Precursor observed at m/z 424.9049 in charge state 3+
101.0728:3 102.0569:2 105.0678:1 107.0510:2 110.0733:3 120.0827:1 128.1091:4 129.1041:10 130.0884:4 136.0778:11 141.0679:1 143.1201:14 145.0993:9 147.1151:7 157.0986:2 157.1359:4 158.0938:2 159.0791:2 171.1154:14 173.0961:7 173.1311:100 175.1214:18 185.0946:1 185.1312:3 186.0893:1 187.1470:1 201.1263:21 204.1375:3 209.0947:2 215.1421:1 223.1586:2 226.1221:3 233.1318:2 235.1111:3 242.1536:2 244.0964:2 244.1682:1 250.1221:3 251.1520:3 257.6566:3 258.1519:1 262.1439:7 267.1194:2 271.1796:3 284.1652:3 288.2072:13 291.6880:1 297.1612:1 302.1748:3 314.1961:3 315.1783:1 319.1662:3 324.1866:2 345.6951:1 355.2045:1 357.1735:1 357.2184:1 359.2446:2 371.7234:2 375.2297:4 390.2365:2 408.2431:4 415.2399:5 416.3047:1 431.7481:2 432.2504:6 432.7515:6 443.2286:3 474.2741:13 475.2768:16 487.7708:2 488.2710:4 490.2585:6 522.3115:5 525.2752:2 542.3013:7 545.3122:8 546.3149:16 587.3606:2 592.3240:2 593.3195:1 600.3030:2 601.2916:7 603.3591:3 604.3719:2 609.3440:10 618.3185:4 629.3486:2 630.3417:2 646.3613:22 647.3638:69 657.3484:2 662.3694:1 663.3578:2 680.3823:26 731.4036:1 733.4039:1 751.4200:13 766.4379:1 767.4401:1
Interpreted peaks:
y1	147.1151
y2	262.1439
y3	375.2297
y4	490.2585
y5	618.3185
y6	731.4036
b2	186.0893
b4	443.2286
b5	542.3013
y1-H2O	129.1041
y1-NH3	130.0884
y3-H2O	357.2184
y5-H2O	600.3030
y5-NH3	601.2916
y10-H2O++	592.3240
b3-NH3	297.1612
b5-NH3	525.2752
a2	158.0938
immonium Q	101.0728
immonium E	102.0569
Likeliest peptide: ANKEVLQDIDK, probability 0.90
Mods: none
Calculated monoisotopic mass: 1271.6721 Da
Explained intensity: 12%
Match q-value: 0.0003
Residues whose order the peaks leave open: A1-N2, K3-E4
Apparently also in the isolation window: VAASYALR (2+, m/z 425.75): b2 171.1154, y1 175.1214, b3 242.1536, y2 288.2072, y3 359.2446, y4 522.3115, y5 609.3440, y6 680.3823, y7 751.4200

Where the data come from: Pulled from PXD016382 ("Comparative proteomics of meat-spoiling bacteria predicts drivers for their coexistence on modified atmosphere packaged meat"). Experimental condition: material: bacterial cells; medium: meat simulation medium; time: exponential growth phase. Enzyme used for proteolysis: trypsin. Fragmentation by HCD; spectra measured on Q Exactive HF-X.